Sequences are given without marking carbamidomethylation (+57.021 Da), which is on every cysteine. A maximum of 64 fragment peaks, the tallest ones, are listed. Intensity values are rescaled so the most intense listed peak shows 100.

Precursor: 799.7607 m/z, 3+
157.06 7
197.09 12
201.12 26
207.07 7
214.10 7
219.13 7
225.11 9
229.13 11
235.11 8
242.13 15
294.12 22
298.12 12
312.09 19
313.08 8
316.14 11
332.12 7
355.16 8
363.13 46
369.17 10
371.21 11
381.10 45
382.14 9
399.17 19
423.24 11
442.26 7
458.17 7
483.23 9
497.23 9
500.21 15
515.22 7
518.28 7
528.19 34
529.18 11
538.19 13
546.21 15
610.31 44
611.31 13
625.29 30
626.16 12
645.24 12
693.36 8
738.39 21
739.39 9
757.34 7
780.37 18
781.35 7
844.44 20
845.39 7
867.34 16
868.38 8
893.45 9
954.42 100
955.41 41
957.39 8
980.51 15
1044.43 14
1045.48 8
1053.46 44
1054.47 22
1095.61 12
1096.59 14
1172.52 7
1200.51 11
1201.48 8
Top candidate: DLSAAGIGLLAAATQSLSM(ox)PASLGR(+10), probability 99%
PTMs: oxidation on M19 and a heavy SILAC label on R25 | Monoisotopic mass: 2396.2609 Da | Error: -0.3 ppm | Residues the ladder does not order: D1-L2, I7-A12, A13-T14, P20-A21, G24-R25
Labelled peaks: a2 201.12; y2-17 225.11; b2 229.13; y2 242.13; b3-18 298.12; b3 316.14; y3 355.16; b4-18 369.17; y4 442.26; b5 458.17; b6-18 497.23; b6 515.22; b12-18(2+) 518.28; y6 610.31; y6 iso1 611.31; y7 757.34; b9-18 780.37; b9-18 iso1 781.35; y8 844.44; y8 iso1 845.39; b10-18 893.45; y9 957.39; y10 1044.43; y10 iso1 1045.48; b12 1053.46; b12 iso1 1054.47; y11 1172.52

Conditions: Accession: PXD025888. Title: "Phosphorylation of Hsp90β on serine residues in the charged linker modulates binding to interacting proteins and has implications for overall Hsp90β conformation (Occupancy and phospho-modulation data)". The analysed material came from Homo sapiens. Instrument | Orbitrap Fusion. The fragment scans are low resolution (about ±0.5 m/z).